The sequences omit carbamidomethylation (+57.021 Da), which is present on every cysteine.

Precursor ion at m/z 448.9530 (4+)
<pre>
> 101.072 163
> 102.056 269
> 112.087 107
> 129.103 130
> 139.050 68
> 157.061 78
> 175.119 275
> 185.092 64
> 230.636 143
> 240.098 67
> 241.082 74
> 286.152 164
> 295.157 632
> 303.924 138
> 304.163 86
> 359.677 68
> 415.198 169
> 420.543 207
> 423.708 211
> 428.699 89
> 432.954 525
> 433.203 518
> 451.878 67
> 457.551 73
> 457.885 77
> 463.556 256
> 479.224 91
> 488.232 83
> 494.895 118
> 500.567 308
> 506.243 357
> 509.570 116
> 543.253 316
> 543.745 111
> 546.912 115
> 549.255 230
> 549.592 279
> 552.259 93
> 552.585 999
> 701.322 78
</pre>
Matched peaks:
y1 +R 175.119
y2 +E 304.163
y3^2 +R 230.636
y4^2 +E 295.157
y5^2 +E 359.677
y6^2 +Q 423.708
y7^2 +E 488.232
y8^2 +Q 552.259
y9^3 +R 420.543
y10^3 +E 463.556
y11^3 +Q 506.243
y12^3 +E 549.255
y2-H2O 286.152
y5-NH3 701.322
y6-NH3^2 415.198
y7-H2O^2 479.224
y8-H2O^2 543.253
y8-NH3^2 543.745
prec-CH4SO^4 432.954
Q immonium 101.072
E immonium 102.056
R-NH3 immonium 112.087
prec-CH4SO^4 M+1 433.203
y12^3 M+1 549.592
Assignment: M[Oxidation]EQERQEQEERER, very strong
Formula: C68H113N25O30S; Theoretical neutral mass: 1791.7806 Da; Precursor error: +1.3 ppm; Bond coverage: 12 of 12; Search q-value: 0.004

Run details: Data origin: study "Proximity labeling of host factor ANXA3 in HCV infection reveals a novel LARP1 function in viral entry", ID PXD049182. Experimental condition: organism: Homo sapiens; hepatitis C virus; strain: Huh7.5; material: cell lysate streptavidin pull-down; extract: biotinylated proteins, streptavidin enrichment, in-gel trypsin digest. Digested with trypsin. Fragmentation: HCD; instrument: Q Exactive.